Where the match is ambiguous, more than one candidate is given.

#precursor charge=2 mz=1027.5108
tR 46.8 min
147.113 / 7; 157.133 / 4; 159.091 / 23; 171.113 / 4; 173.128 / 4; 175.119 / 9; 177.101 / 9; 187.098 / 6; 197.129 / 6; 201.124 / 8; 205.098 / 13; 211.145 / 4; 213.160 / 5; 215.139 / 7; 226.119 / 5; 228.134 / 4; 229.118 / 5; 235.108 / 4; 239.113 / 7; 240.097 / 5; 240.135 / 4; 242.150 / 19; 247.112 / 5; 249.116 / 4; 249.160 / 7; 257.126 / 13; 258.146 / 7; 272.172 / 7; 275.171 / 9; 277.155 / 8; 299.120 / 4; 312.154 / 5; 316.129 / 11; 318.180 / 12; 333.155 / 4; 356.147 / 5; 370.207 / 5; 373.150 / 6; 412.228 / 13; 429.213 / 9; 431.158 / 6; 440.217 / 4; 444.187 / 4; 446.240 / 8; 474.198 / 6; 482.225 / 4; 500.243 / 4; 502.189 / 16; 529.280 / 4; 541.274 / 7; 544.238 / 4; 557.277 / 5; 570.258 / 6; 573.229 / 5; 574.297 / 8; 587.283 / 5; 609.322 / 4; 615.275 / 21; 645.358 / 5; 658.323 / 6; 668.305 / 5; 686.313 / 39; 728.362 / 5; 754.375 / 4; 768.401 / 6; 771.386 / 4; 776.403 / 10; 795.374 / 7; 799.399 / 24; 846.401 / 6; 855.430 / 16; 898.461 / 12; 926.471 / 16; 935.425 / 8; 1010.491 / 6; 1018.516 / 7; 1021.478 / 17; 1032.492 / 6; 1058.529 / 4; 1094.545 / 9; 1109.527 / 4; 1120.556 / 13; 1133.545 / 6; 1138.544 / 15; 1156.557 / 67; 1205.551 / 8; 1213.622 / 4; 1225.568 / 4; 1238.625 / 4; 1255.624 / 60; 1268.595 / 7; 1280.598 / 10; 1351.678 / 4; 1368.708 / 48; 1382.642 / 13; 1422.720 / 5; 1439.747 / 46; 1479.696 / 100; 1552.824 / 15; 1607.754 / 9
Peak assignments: y10 = 1156.557, y11 = 1255.624, y12 = 1368.708, y13 = 1439.747, b6 = 686.313, b7 = 799.399, W immonium = 159.091, b5 = 615.275, y7 = 855.430, y8 = 926.471, b4 = 502.189, y10-H2O = 1138.544, y14 = 1552.824, y3 = 412.228, b13-H2O = 1382.642, b8 = 898.461, int(WE) = 316.129, int(WEL) = 429.213, y2 = 275.171, int(VE-CO) = 201.124, y1 = 147.113, parent-H2O++ = 1018.516, y2-NH3 = 258.146, y4 = 541.274, b3 = 373.150, y6 = 768.401, a4 = 474.198, int(DWE) = 431.158, y9-NH3 = 1010.491, y13-NH3 = 1422.720, int(VE) = 229.118, a5 = 587.283, b6-H2O = 668.305, int(LV) = 213.160, int(NL) = 228.134, y12-NH3 = 1351.678, int(DWEL) = 544.238
First choice: ADWELALVETASNLEHQK [confident]
Theoretical neutral mass: 2053.0116 Da
Share of listed intensity explained: 53%
Cleavages seen: 13 of 17
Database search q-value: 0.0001
Measured neutral mass: 2053.007 Da
Order not shown by the fragments: A1-W3, E9-T10, N13-L14
Probable co-eluting peptide: GFLQQPDFVNMMQEIQK/2 at m/z 1026.99, with b2 = 205.098, b3 = 318.180, b4 = 446.240, b5 = 574.297, y5 = 645.358, y8 = 1021.478, y12 = 1479.696, y13 = 1607.754

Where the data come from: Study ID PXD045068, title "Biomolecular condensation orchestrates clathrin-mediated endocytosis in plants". Biological source: Arabidopsis thaliana. Experimental condition: strain: PSB-D; material: cell suspension culture. The digesting enzyme was trypsin. MS/MS acquired on Q Exactive.